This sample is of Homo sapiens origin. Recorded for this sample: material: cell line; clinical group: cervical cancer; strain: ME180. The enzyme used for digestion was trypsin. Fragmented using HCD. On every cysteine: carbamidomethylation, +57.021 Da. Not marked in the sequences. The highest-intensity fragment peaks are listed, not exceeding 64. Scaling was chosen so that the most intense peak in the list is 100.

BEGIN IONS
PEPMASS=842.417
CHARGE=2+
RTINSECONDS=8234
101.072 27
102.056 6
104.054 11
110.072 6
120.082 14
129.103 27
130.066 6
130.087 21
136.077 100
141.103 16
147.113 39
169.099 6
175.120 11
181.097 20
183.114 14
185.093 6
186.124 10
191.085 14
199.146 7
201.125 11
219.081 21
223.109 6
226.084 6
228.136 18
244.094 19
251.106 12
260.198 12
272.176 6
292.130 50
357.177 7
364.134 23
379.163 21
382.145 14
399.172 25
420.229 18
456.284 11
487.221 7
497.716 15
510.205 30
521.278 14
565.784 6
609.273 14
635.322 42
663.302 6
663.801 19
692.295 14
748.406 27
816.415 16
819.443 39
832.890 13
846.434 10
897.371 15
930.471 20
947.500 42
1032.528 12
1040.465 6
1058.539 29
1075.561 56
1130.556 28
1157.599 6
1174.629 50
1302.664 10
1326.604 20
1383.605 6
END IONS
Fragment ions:
| m/z | ion |
|---|---|
| 147.113 | y1 |
| 260.198 | y2 |
| 420.229 | y3 |
| 521.278 | y4 |
| 635.322 | y5 |
| 748.406 | y6 |
| 819.443 | y7 |
| 947.500 | y8 |
| 1075.561 | y9 |
| 1174.629 | y10 |
| 219.081 | b2 |
| 382.145 | b3 |
| 510.205 | b4 |
| 609.273 | b5 |
| 129.103 | y1-H2O |
| 130.087 | y1-NH3 |
| 930.471 | y8-NH3 |
| 1058.539 | y9-NH3 |
| 1157.599 | y10-NH3 |
| 364.134 | b3-H2O |
| 191.085 | a2 |
| 223.109 | int SY-CO |
| 228.136 | int QV |
| 251.106 | int SY |
| 292.130 | int YQ |
| 379.163 | int SYQ |
| 101.072 | Imm-Q |
| 104.054 | Imm-M |
| 136.077 | Imm-Y |
Peptide candidates:
1. MSYQVQQAINTCLK	high, 99%
Modified residues: only the fixed ones
Calculated mass: 1682.8120 Da
Intensity explained: 66%
Order not shown by the fragments: M1-S2